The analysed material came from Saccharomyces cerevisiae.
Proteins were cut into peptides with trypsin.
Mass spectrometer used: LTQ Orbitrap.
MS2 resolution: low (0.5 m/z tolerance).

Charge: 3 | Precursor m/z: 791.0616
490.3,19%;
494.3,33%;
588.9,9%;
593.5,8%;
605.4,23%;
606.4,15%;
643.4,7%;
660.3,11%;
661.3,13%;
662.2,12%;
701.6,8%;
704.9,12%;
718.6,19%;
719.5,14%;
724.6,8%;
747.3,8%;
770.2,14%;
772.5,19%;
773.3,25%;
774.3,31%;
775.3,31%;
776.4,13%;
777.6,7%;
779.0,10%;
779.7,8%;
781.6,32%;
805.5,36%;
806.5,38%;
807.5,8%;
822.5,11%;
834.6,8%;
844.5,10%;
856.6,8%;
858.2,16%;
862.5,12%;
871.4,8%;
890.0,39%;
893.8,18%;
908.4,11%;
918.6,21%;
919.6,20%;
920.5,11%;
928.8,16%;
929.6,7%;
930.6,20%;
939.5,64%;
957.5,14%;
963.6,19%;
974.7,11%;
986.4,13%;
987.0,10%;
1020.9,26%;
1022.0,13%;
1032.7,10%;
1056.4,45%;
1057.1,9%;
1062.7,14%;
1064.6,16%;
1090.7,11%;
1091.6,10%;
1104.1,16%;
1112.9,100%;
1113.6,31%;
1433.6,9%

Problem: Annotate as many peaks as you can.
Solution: 494.3 -> y(4); 593.5 -> y(5) +V; 834.6 -> y(7) +QI; 963.6 -> y(8) +E; 1062.7 -> y(9) +V; 856.6 -> y(15)++; 1064.6 -> y(19)++; 660.3 -> b(6); 908.4 -> b(8) +TF; 704.9 -> b(13)++; 890.0 -> b(16)++ +EQI; 939.5 -> b(17)++ +V; 1020.9 -> b(18)++ +Y; 1056.4 -> b(19)++ +A; 1112.9 -> b(20)++ +L; 930.6 -> b(17)-H2O++; 1104.1 -> b(20)-H2O++

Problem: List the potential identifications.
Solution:
  NEETDATFSNSLVEQIVYALK: 0.99

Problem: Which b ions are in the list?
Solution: b6, b8, b13, b16, b17, b18, b19 and b20.

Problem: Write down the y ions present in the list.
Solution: y4, y5, y7, y8, y9, y15 and y19.

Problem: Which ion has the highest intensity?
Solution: mz=1112.9; ion=b(20)++; description=the first 20 residues (NEETDATFSNSLVEQIVYAL), charge 2+